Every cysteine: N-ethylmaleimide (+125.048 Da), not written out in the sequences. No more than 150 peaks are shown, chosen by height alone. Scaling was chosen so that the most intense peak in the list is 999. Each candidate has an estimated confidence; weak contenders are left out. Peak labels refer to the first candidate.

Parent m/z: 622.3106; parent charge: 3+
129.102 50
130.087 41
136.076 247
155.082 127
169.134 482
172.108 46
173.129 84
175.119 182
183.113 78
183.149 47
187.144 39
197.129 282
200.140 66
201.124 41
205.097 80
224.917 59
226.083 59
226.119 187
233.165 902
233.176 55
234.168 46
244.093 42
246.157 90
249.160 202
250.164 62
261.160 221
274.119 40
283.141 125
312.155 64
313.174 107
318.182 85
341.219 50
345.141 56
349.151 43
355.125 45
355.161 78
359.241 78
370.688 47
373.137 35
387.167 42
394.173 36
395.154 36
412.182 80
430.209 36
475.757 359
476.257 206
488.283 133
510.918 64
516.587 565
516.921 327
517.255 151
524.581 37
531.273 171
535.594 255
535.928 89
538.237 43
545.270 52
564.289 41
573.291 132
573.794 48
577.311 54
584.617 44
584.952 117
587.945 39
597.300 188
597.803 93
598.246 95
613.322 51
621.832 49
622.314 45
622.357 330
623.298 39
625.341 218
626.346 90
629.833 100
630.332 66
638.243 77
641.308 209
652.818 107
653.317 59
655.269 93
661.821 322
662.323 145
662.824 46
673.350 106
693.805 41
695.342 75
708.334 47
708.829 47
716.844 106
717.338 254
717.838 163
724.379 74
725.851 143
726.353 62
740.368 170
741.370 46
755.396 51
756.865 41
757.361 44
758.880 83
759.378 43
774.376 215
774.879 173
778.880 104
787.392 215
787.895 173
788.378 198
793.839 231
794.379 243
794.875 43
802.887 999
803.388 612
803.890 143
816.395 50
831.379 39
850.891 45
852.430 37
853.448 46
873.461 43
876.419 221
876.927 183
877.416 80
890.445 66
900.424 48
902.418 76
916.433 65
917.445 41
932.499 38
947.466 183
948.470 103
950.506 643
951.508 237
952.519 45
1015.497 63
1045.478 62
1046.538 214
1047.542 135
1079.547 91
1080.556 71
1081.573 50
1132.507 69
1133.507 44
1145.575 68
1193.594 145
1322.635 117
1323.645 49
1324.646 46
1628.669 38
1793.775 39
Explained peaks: 802.887 = y14^2+ | 233.165 = a2 | 950.506 = y8 | 803.388 = y14^2+ M+1 | 516.587 = y13^3+ | 475.757 = y8^2+ | 516.921 = y13^3+ M+1 | 661.821 = y11^2+ | 535.594 = y14^3+ | 717.338 = y12-17^2+ | 794.379 = y14-17^2+ | 951.508 = y8 M+1 | 261.160 = b2 | 876.419 = y15^2+ | 625.341 = y5 | 774.376 = y13^2+ | 476.257 = y8^2+ M+1 | 597.300 = y10^2+ | 226.119 = int(PQ) | 876.927 = y15^2+ M+1 | 175.119 = y1 | 774.879 = y13^2+ M+1 | 531.273 = y9-18^2+ | 740.368 = y6 | 717.838 = y12-17^2+ M+1 | 517.255 = y13^3+ M+2 | 662.323 = y11^2+ M+1 | 1193.594 = y10 | 725.851 = y12^2+ | 803.890 = y14^2+ M+2 | 488.283 = y4 | 155.082 = int(GP) | 283.141 = int(GPQ) | 1322.635 = y11 | 652.818 = y11-18^2+ | 313.174 = y5^2+ | 716.844 = y12-18^2+ | 598.246 = int(PQENE) | 597.803 = y10^2+ M+1 | 1079.547 = y9 | 246.157 = y2 | 626.346 = y5 M+1 | 535.928 = y14^3+ M+1 | 318.182 = b3 | 412.182 = int(GPQE) | 205.097 = int(FG) | 355.161 = int(PQE) | 359.241 = y3 | 1080.556 = y9 M+1 | 726.353 = y12^2+ M+1 | 226.083 = int(EN-18) | 653.317 = y11-18^2+ M+1 | 1323.645 = y11 M+1 | 370.688 = y6^2+ | 741.370 = y6 M+1 | 234.168 = a2 M+1 | 1324.646 = y11 M+2 | 662.824 = y11^2+ M+2 | 853.448 = y7 | 355.125 = int(ENE-18) | 622.314 = precursor^3+ | 952.519 = y8 M+2 | 584.617 = y15^3+ | 794.875 = y14-17^2+ M+1 | 244.093 = int(EN) | 932.499 = y8-18 | 430.209 = int(FGPQ) | 373.137 = int(ENE)
Top candidate: IFGPQENEPLDHEIAR
Conf.: 99%
Mods: none
Theoretical neutral mass: 1863.9115 Da
Bond coverage: 15 of 15
Measured neutral mass: 1863.910 Da
Residues the ladder does not order: none

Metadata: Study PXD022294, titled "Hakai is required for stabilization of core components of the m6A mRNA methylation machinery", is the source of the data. Organism of origin: Drosophila melanogaster. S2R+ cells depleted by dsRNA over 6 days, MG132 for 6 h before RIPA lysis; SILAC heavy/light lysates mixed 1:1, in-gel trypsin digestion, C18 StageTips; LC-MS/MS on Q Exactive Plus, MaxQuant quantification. Sample details: strain: S2R+; material: cells; genotype: control knockdown (lacZ dsRNA). The digestion used trypsin. Spectra were acquired by HCD fragmentation; the instrument was Q Exactive Plus.